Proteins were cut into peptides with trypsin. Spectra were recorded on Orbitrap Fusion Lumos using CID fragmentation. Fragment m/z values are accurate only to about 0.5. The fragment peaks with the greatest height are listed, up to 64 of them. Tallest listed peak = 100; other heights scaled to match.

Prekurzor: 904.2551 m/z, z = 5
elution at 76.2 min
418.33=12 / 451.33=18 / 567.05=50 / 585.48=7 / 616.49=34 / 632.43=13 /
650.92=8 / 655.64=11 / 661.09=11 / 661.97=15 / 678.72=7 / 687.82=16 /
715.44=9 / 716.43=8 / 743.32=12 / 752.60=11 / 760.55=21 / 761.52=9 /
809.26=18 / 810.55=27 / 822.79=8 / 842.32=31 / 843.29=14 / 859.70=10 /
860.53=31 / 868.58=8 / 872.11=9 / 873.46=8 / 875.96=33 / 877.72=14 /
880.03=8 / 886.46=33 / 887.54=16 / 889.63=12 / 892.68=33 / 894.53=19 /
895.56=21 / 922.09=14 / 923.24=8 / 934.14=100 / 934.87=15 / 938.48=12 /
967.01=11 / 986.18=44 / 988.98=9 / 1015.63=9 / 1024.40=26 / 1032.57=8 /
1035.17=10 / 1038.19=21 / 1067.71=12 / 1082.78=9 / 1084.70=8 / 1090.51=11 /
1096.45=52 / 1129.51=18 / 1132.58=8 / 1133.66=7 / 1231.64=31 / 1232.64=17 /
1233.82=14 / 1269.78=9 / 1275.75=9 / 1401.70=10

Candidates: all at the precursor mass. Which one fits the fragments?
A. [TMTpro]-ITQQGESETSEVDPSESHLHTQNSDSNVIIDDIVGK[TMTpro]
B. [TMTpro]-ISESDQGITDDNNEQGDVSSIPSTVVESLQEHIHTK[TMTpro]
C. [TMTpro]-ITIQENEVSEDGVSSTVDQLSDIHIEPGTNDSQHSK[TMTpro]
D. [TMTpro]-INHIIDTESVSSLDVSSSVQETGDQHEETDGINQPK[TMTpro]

Selected: C, [TMTpro]-ITIQENEVSEDGVSSTVDQLSDIHIEPGTNDSQHSK[TMTpro].

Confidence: secure
Assigned peaks: 934.14: y23+++ or y14++, 1096.45: y28+++, 567.05: b7++, 986.18: y25+++, 616.49: b8++, 875.96: y21+++, 842.32: y20+++, 1231.64: b8, 1024.40: y26+++, 760.55: b4, 451.33: y1, 1129.51: y29+++, 809.26: y19+++ or y12++, 1232.64: b8 isotope, 687.82: y10++, 877.72: y13++, 632.43: b3, 889.63: b5, 418.33: b1, 967.01: y24+++, 752.60: y11++, 1035.17: y16++, 761.52: b4 isotope, 1132.58: b7, 873.46: y5-NH3